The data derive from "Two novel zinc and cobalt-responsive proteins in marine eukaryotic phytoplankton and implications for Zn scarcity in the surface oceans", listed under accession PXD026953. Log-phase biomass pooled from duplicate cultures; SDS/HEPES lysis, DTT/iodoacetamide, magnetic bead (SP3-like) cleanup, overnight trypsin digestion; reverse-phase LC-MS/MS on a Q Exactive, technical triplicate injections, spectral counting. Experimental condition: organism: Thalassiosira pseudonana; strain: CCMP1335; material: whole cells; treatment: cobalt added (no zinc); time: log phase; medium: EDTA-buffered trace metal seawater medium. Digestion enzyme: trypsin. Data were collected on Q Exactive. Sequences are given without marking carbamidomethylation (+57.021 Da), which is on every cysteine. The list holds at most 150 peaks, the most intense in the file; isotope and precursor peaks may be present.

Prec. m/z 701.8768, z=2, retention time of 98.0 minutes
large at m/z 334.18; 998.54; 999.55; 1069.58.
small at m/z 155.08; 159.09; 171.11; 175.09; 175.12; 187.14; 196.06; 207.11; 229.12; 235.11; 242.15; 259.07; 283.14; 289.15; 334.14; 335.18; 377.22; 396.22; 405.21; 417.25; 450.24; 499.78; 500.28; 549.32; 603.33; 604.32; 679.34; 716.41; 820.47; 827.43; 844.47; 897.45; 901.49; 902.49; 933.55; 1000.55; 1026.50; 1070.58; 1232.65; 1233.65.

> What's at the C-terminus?
R, that is, arginine.

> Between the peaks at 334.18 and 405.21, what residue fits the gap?
The two peaks differ by 71.03; this matches alanine (A), residue mass 71.04.

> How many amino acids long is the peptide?
The peptide has 12 residues.

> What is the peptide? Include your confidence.
GLYAPGQLWLER, 99%

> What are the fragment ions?
175.12 [y_1]; 417.25 [y_3]; 603.33 [y_4]; 716.41 [y_5]; 844.47 [y_6]; 901.49 [y_7]; 998.54 [y_8]; 499.78 [y_8(2+)]; 1069.58 [y_9]; 1232.65 [y_10]; 171.11 [b_2]; 334.18 [b_3]; 405.21 [b_4]; 377.22 [a_4]; 155.08 [int PG]; 207.11 [int YA-CO]; 235.11 [int YA]; 242.15 [int QL]; 283.14 [int PGQ]; 396.22 [int PGQL]; 159.09 [imm. W]; 335.18 [b_3 M+1]; 500.28 [y_8(2+) M+1]; 902.49 [y_7 M+1]; 999.55 [y_8 M+1]; 1000.55 [y_8 M+2]; 1070.58 [y_9 M+1]; 1233.65 [y_10 M+1]

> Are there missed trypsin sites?
None were missed.

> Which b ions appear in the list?
b2, b3 and b4.

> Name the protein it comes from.
Signal peptidase complex catalytic subunit SEC11 (THAPSDRAFT_26418, B8CCB4, Thalassiosira pseudonana), residues 124 to 135.

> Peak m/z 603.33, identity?
The peak at m/z 603.33 comes from y_4, that is, the last 4 residues (WLER), charge 1+.